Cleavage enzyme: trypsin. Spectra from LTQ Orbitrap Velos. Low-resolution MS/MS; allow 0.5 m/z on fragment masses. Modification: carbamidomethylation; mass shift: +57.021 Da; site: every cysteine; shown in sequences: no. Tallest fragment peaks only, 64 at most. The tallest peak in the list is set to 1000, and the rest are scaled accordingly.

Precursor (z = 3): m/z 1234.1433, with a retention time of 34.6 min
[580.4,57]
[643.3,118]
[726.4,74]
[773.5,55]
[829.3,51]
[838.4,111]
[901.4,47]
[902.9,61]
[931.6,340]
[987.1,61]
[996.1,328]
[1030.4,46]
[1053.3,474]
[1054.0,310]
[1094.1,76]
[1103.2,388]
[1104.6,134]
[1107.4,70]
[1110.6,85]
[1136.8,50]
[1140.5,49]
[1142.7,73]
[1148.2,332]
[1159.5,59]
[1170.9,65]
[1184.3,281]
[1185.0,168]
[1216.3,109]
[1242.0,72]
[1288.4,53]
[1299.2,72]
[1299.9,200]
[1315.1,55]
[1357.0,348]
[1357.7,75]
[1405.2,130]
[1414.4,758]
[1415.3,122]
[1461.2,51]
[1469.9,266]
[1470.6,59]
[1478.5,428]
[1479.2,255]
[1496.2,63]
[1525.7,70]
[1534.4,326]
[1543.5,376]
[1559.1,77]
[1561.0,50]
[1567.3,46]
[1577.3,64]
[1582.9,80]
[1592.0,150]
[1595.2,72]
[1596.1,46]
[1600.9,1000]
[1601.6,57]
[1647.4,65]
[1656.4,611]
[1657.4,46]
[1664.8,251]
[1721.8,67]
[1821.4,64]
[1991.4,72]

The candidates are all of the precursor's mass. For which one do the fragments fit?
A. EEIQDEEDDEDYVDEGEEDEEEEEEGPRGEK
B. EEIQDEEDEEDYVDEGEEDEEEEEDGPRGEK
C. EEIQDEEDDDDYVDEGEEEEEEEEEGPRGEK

C (EEIQDEEDDDDYVDEGEEEEEEEEEGPRGEK). b and y ions matched to peaks: 15 for A, 10 for B and 25 for C.

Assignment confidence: 99%
Marked peaks:
mz,ion
643.3,y6
901.4,y8
1030.4,y9
1159.5,y10
580.4,y10^2
1288.4,y11
838.4,y14^2
902.9,y15^2
931.6,y16^2
996.1,y17^2
1053.3,y18^2
1184.3,y20^2
1242.0,y21^2
1299.9,y22^2
1357.0,y23^2
1414.4,y24^2
1479.2,y25^2
1543.5,y26^2
1600.9,y27^2
1664.8,y28^2
1110.6,y28^3
1721.8,y29^2
1148.2,y29^3
1094.1,y19-H2O^2
1592.0,y27-H2O^2
1656.4,y28-H2O^2
1104.6,y28-H2O^3
726.4,b6-H2O
1103.2,y19^2 or b9